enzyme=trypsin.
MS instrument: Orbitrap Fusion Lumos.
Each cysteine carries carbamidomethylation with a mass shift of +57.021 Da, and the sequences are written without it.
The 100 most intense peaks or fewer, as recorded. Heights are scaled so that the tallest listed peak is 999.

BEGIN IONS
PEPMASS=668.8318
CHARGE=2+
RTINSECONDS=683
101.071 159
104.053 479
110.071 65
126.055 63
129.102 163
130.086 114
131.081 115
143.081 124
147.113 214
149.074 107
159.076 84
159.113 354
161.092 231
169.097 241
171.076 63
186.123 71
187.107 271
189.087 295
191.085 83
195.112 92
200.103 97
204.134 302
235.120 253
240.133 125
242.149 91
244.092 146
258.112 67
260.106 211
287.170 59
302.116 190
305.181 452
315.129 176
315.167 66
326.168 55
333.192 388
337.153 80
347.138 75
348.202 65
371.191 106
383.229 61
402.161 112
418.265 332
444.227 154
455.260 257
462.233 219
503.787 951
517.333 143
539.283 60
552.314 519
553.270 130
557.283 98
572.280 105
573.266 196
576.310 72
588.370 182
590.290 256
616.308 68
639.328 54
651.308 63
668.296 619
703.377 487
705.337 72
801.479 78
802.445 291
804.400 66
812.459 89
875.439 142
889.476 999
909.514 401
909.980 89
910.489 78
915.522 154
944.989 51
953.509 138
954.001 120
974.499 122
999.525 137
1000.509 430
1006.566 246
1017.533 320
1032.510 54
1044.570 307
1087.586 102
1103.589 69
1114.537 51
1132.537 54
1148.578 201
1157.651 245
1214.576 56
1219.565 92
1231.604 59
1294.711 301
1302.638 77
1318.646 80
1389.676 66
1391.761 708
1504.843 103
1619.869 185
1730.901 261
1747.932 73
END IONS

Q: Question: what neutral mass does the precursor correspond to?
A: By the relation M = (m/z − 1.00728) × 2, M is 1335.649 Da.

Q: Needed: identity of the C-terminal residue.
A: That is lysine (K).

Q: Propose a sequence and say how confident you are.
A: TSMQSVLQEWK
Reliability: 0.99

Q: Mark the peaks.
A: 101.07 is immonium Q, 104.05 is immonium M, 129.10 is y1-H2O, 130.09 is y1-NH3, 147.11 is y1, 161.09 is a2, 171.08 is b2-H2O, 189.09 is b2, 302.12 is b3-H2O, 315.17 is QSV internal, 333.19 is y2, 347.14 is SMQ internal, 371.19 is LQE internal, 444.23 is y3-H2O, 462.23 is y3, 572.28 is y4-H2O, 573.27 is y4-NH3, 590.29 is y4, 703.38 is y5, 802.45 is y6, 889.48 is y7, 999.53 is y8-H2O, 1000.51 is y8-NH3, 1017.53 is y8, 1148.58 is y9

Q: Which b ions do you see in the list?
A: b2.